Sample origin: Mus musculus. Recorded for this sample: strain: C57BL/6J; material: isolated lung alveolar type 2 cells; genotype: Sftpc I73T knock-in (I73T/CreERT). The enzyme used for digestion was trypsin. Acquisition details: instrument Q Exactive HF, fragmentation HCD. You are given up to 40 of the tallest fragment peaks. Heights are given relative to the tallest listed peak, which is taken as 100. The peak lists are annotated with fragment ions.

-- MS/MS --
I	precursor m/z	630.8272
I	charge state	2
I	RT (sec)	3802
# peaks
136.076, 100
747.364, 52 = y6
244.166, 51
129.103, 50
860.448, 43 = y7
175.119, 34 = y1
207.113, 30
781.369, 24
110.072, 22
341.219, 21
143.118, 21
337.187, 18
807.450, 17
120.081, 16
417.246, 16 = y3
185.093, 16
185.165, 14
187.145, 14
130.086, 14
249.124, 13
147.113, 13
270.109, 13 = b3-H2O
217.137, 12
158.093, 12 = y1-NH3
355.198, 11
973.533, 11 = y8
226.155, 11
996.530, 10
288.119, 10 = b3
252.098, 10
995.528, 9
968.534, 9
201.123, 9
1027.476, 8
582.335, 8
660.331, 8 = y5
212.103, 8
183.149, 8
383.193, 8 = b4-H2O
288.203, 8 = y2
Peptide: EGTILSQDELR
How sure: 0.99
Mods: none; Molecular formula: C52H89N15O21; Calculated monoisotopic mass: 1259.6357 Da; Precursor error: +3.3 ppm; Bonds covered: 7 of 10; Protein's organism: Mus musculus; Precursor neutral mass: 1259.640 Da; Order not fixed by the main ion series: E1-T3, Q7-D8